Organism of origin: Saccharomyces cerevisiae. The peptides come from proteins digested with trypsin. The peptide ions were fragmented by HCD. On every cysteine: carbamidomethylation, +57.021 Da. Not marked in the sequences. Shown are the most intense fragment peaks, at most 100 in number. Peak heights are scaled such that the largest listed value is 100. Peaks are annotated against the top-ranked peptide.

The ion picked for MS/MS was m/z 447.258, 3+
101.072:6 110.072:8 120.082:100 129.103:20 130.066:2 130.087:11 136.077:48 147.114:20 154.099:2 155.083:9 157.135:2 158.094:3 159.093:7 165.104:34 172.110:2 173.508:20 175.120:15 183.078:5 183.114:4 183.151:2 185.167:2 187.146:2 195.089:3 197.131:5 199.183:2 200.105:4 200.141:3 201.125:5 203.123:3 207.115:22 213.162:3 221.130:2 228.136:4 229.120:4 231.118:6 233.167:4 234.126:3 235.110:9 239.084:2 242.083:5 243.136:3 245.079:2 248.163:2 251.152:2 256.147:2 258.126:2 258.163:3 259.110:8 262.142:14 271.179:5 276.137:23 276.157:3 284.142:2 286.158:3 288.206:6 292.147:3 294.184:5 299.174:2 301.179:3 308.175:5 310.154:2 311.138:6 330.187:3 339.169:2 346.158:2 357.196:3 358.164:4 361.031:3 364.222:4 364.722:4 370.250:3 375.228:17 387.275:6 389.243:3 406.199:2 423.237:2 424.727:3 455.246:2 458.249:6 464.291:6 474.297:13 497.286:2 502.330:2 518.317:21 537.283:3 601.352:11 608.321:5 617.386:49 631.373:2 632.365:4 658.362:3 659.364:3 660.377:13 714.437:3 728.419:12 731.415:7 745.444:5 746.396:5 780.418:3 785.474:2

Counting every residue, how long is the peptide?
The peptide has 12 residues.

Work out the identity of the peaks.
101.072	a1
110.072	imm(H)
120.082	imm(F)
129.103	y1-18
130.087	y1-17
147.114	y1
172.110	a2
183.078	b2-17
200.105	b2
294.184	y2
299.174	internal-LNA
301.179	y5^2
308.175	internal-IHG
310.154	b3-18
311.138	b3-17
423.237	b4-18
455.246	internal-HGLF
458.249	b9-18^2
464.291	y4
537.283	b5-18
601.352	y5
608.321	b6-18
714.437	y6
785.474	y7

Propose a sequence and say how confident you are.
{"QAQLNAIHGLFK": "99%"}

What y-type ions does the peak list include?
y1, y2, y4, y5, y6 and y7.

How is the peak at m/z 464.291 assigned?
The ion y4 gives the peak at m/z 464.291; it corresponds to the last 4 residues (GLFK), charge 1+.